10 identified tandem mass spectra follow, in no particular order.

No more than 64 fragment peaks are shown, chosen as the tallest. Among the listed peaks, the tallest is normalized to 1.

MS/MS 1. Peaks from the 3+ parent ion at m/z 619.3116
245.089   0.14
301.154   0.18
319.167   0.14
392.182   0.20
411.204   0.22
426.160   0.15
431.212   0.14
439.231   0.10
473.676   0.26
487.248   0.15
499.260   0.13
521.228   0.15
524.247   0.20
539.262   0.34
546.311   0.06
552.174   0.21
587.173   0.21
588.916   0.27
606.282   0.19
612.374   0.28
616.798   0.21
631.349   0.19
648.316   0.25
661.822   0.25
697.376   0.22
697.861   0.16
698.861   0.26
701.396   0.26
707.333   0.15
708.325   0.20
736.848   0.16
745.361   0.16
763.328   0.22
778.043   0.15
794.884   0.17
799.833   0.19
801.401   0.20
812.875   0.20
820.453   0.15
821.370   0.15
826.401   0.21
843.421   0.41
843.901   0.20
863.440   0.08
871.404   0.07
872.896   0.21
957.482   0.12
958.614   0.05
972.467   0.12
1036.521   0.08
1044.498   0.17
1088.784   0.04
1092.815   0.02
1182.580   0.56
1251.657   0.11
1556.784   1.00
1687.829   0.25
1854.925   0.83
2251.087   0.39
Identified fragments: y3+ at 319.167; y6+ at 606.282; y7+ at 707.333; y9+ at 957.482; y10+ at 1044.498; y13++ at 697.376; y14+ at 1556.784; y15++ at 843.421; b9+ at 1036.521
Candidate peptides:
  GLEYVIHSHLTEASGSR: 0.99

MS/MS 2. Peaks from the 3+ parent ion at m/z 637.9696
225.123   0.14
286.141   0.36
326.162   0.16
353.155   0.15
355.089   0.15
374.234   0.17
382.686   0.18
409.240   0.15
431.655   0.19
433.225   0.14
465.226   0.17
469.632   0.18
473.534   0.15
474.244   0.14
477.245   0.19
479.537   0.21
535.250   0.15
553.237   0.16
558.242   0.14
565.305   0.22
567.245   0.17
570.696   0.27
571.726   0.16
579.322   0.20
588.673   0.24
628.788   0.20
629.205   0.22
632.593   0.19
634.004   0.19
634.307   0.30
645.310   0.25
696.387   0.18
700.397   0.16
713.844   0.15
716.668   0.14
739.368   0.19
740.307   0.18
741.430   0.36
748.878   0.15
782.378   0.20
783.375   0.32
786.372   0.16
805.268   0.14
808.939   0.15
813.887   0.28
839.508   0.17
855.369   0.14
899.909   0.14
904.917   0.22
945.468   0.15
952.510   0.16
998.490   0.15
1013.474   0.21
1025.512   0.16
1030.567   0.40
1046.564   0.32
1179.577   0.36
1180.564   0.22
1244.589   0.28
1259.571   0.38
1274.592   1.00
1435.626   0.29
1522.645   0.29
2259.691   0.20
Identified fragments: y5+ at 645.310; y6+ at 782.378; y10+ at 1180.564; y14++ at 813.887; y16++ at 899.909; b3+ at 286.141; b12++ at 634.307; y6-H2O++ at 382.686; y13-H2O++ at 739.368; b14-H2O+ at 1435.626
Candidate peptides:
  LGDMDLSGVLEHDAFHR: 0.90

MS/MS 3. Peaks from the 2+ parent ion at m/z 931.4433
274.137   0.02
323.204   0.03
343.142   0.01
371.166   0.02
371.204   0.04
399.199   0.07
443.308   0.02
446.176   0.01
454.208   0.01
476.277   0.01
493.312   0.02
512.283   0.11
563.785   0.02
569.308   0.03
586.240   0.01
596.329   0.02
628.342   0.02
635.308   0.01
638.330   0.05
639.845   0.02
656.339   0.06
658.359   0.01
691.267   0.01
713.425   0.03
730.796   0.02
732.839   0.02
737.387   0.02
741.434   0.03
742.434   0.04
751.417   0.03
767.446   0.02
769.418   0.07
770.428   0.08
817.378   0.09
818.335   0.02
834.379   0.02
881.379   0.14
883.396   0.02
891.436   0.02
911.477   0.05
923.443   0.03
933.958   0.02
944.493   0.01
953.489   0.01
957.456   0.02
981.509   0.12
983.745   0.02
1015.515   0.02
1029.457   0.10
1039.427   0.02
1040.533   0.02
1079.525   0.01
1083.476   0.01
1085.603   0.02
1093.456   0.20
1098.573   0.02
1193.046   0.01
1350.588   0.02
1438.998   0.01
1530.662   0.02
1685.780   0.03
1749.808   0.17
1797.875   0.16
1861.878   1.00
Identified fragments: y7+ at 881.379; y9+ at 1093.456; y12+ at 1350.588; b4+ at 399.199; b5+ at 512.283; b6+ at 569.308; b7+ at 656.339; b8+ at 769.418; b10+ at 981.509; y9-CH4SO+ at 1029.457; y15-H2O++ at 817.378; b7-H2O+ at 638.330; b8-H2O+ at 751.417; a7+ at 628.342; precursor+ at 1861.878
Candidate peptides:
  LPGMIGSLPDPFGEEM[+15.9949]R: 0.90

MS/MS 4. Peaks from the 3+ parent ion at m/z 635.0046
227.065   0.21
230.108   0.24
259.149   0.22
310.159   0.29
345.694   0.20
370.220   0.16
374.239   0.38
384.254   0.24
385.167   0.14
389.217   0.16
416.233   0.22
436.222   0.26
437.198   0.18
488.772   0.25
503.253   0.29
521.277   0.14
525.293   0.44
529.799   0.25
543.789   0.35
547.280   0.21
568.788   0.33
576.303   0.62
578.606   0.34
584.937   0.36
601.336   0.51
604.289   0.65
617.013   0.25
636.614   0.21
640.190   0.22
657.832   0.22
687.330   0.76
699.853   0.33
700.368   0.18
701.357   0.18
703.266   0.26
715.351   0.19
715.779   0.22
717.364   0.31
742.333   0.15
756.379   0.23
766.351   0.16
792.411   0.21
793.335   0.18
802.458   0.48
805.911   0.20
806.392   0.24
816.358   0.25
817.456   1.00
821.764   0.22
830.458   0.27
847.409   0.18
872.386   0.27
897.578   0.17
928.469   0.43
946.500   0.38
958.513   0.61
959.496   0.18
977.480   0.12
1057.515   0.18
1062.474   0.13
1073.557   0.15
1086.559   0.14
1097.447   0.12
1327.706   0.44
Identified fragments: y3+ at 374.239; y5+ at 576.303; y7+ at 817.456; y9+ at 1073.557; b5+ at 604.289; b6+ at 717.364; b7+ at 830.458; b8+ at 958.513; b9+ at 1086.559; b9++ at 543.789; b11+ at 1327.706; y6-NH3+ at 687.330; y8-NH3+ at 928.469; b13-H2O++ at 756.379; b14-H2O++ at 805.911; a7+ at 802.458
Candidate peptides:
  HLHESLLQQLQDSVQK: 0.90

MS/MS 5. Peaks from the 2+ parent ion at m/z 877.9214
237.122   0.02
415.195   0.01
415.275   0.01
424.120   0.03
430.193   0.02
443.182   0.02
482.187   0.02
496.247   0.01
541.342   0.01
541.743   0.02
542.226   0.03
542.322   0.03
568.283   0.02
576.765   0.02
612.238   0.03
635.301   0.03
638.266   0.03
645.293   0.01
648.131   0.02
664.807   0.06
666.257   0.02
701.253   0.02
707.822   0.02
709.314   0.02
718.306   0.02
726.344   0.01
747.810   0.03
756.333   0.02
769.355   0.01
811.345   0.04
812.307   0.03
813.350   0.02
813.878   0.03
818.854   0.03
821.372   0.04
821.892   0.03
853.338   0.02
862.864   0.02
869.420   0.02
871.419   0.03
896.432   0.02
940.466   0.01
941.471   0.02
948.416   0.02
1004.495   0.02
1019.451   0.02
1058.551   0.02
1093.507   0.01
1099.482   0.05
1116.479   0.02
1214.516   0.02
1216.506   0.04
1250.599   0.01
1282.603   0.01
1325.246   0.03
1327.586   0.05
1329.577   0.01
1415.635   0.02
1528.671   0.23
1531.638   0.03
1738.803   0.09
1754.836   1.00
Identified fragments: y4+ at 568.283; y6+ at 811.345; y8+ at 1099.482; y9+ at 1214.516; y10+ at 1327.586; y11++ at 707.822; y12+ at 1528.671; y13++ at 821.372; b5+ at 541.342; y12-NH3++ at 756.333; precursor-NH3++ at 869.420; precursor+ at 1754.836
Candidate peptides:
  LLNSLDC[+57.0215]KQDEYTR: 0.99

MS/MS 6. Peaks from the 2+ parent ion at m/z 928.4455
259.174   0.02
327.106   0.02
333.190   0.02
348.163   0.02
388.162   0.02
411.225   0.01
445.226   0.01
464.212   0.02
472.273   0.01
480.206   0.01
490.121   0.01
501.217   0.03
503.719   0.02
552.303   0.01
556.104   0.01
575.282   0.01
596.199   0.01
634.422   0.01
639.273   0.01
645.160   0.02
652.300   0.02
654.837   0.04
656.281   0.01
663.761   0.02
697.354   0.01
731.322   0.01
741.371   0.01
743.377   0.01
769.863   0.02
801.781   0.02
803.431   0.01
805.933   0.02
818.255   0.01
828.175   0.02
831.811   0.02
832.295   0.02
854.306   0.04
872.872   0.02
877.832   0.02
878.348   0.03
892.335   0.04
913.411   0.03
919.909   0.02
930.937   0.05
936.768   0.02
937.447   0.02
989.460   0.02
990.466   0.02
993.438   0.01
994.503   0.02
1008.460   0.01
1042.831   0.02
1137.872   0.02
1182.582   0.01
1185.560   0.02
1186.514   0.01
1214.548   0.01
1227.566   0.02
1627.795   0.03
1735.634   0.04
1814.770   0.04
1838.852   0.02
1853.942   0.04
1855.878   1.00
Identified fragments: y2+ at 333.190; y6+ at 731.322; y10+ at 1227.566; y14+ at 1627.795; y13-H2O++ at 769.863; b9-NH3+ at 994.503; precursor+ at 1855.878
Candidate peptides:
  VEASIEPERNPEGDWK: 0.90

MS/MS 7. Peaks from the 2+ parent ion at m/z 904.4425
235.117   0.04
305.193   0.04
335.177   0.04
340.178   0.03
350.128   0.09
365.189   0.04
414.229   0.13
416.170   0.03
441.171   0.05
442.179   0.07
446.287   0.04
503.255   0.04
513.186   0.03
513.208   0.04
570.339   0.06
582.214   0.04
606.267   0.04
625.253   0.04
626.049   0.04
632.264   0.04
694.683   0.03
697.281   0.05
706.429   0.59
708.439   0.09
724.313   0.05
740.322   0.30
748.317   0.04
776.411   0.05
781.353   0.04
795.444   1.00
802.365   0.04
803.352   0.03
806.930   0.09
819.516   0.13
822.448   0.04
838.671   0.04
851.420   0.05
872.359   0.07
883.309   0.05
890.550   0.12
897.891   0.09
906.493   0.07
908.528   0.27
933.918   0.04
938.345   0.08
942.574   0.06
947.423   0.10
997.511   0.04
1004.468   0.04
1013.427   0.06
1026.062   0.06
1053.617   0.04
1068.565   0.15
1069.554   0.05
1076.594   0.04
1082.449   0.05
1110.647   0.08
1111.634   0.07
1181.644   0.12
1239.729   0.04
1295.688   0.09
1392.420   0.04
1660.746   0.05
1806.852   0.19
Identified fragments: y4+ at 414.229; y5+ at 570.339; y7+ at 795.444; y8+ at 908.528; y9+ at 1068.565; y10+ at 1181.644; y11+ at 1295.688; b3+ at 350.128; b4+ at 513.208; b6+ at 740.322; b8+ at 1013.427
Candidate peptides:
  DAYYNLC[+57.0215]LPQRPNAL: 0.99

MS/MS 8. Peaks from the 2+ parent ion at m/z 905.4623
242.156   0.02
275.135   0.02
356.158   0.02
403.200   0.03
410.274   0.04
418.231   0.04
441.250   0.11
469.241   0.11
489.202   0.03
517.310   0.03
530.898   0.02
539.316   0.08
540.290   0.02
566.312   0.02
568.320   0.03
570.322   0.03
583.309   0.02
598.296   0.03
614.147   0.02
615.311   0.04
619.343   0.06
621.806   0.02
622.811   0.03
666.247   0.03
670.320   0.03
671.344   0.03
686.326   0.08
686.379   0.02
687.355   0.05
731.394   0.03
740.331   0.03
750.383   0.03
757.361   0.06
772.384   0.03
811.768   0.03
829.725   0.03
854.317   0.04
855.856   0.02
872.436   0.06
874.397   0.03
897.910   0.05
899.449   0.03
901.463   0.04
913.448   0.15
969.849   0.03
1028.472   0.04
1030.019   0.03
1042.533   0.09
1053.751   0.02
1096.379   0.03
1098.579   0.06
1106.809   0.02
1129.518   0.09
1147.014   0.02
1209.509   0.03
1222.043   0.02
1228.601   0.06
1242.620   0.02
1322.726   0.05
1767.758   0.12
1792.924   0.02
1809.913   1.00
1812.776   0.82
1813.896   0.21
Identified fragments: y5+ at 670.320; y6+ at 757.361; y8+ at 913.448; y9+ at 1028.472; y10+ at 1129.518; y11+ at 1242.620; y11++ at 621.806; y12++ at 671.344; b3+ at 356.158; b4+ at 469.241; b5+ at 568.320; y6-NH3+ at 740.331; a4+ at 441.250; precursor+ at 1809.913
Candidate peptides:
  [-17.0265]-QLMIVITDGVSHDRDK: 0.90

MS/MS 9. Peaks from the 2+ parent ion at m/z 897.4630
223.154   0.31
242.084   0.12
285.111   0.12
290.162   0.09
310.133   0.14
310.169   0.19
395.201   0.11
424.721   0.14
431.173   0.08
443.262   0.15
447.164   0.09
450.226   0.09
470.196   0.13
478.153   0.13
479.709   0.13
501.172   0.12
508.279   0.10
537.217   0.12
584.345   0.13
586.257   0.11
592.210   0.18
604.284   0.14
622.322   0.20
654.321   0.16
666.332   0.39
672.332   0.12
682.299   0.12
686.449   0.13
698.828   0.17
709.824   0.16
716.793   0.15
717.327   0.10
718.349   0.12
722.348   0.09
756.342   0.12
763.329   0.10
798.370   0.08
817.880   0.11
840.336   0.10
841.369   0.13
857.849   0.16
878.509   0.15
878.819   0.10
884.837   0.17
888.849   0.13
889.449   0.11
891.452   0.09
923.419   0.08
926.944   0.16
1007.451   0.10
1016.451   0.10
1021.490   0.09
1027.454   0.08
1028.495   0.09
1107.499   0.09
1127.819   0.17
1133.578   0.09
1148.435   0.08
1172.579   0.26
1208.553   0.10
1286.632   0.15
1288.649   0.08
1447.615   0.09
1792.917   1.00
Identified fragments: y6+ at 686.449; y10+ at 1172.579; y11+ at 1286.632; b4+ at 395.201; b5+ at 508.279; b6+ at 622.322; b11++ at 604.284; b13++ at 718.349; b3-H2O+ at 290.162; b13-NH3++ at 709.824; a2+ at 223.154
Candidate peptides:
  HIGSINPNC[+57.0215]DVVEVIK: 0.90

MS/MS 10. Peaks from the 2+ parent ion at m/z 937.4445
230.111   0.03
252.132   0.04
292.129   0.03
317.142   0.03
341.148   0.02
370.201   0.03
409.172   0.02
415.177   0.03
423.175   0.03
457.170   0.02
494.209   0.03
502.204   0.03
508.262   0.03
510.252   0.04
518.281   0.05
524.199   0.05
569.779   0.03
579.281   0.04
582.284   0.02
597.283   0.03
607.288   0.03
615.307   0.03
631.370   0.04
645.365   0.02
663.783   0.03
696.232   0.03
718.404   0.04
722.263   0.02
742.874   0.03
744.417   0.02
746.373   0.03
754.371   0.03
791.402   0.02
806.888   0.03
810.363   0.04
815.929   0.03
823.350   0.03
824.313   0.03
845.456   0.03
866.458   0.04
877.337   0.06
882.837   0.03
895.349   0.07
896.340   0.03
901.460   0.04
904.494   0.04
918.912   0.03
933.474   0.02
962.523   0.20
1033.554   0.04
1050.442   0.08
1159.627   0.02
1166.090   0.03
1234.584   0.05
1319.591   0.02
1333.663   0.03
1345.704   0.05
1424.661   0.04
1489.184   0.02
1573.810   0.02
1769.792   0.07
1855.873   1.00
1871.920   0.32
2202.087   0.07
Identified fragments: y4+ at 518.281; y5+ at 631.370; y6+ at 718.404; y8+ at 962.523; y9+ at 1033.554; y12+ at 1333.663; b4-NH3+ at 409.172; b5-NH3+ at 524.199; b8-NH3+ at 824.313; b9-NH3+ at 895.349
Candidate peptides:
  QPAEDGDQAPFSLLEEK: 0.90

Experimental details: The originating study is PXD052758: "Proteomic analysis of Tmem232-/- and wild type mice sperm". The sample analysed here came from Mus musculus. The sample was digested using trypsin. For these measurements the instrument was timsTOF Pro. Fragment peaks have been charge-reduced to 1+ wherever their charge could be determined.